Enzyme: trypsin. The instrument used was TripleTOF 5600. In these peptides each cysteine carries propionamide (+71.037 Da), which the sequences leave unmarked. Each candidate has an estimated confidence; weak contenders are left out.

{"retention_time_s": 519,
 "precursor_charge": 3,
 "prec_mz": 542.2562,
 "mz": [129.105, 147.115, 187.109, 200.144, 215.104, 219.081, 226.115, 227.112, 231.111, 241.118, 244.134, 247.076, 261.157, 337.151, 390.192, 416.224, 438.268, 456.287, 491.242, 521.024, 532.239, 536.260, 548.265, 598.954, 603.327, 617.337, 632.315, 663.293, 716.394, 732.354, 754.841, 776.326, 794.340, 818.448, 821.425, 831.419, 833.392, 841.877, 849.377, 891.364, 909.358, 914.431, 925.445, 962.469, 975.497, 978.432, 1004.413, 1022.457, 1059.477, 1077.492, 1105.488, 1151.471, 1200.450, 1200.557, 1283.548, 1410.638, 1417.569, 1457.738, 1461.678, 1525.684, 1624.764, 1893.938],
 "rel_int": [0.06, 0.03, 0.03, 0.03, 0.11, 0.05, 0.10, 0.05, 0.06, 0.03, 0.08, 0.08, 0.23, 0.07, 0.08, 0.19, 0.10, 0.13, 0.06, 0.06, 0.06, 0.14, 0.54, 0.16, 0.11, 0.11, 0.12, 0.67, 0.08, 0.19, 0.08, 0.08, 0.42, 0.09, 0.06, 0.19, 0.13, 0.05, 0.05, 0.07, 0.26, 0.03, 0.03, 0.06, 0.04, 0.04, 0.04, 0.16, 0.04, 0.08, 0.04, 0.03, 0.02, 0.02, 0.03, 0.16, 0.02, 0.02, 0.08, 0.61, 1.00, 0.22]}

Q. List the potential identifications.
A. VDKLM[Oxidation]LDMDGTENK
ID confidence: 99%

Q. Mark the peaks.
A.
147.115 → y1
187.109 → a2
215.104 → b2
219.081 → internal-DM-28
244.134 → y2-17
247.076 → internal-DM
261.157 → y2
390.192 → y3
416.224 → b7^2
438.268 → b4-18
456.287 → b4
491.242 → y4
536.260 → p-18^3
548.265 → y5
603.327 → b5
663.293 → y6
716.394 → b6
754.841 → y13-17^2
776.326 → y7-18
794.340 → y7
831.419 → b7
891.364 → y8-18
909.358 → y8
962.469 → b8
1022.457 → y9
1059.477 → b9-18
1077.492 → b9
1105.488 → y10-64
1151.471 → y10-18
1410.638 → y12
1461.678 → y13-64
1525.684 → y13

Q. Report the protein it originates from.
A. phosphopyruvate hydratase (eno1a, A0A8C4I1K9), residues 108 to 121.

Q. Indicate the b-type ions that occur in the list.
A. b2, b4, b5, b6, b7, b8 and b9.

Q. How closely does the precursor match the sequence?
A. The calculated m/z is 542.2567, so the error is -1.0 ppm.

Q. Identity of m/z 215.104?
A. The ion observed at m/z 215.104 is b2. It represents the first 2 residues (VD), charge 1+.